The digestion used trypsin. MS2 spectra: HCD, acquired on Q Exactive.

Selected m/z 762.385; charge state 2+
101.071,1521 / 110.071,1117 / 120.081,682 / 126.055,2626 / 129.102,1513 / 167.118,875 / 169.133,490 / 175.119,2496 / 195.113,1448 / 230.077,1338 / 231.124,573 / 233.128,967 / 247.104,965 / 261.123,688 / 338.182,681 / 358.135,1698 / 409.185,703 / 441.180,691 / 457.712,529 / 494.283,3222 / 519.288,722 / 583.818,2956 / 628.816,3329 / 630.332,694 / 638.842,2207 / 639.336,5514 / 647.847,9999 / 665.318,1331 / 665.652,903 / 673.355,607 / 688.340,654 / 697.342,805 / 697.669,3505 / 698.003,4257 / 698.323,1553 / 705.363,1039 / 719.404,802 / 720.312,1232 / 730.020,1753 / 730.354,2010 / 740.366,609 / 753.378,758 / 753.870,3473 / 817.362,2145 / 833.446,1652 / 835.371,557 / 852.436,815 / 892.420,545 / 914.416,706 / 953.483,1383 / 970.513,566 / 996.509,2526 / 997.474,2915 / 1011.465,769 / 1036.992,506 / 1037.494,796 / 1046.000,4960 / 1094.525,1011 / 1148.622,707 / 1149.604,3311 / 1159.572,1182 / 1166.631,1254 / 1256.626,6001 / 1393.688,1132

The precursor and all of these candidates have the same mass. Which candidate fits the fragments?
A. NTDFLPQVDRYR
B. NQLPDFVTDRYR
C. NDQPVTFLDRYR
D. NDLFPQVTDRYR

Option: C; peptide: NDQPVTFLDRYR.

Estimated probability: 0.99
Explained peaks:
* 175.119 = y1
* 338.182 = y2
* 494.283 = y3
* 970.513 = y7
* 1166.631 = y9
* 583.818 = y9++
* 647.847 = y10++
* 705.363 = y11++
* 230.077 = b2
* 358.135 = b3
* 852.436 = y6-NH3
* 953.483 = y7-NH3
* 1148.622 = y9-H2O
* 1149.604 = y9-NH3
* 638.842 = y10-H2O++
* 639.336 = y10-NH3++
* 753.378 = parent-H2O++
* 753.870 = parent-NH3++
* 673.355 = PVTFLD internal
* 101.071 = Imm-Q
* 120.081 = Imm-F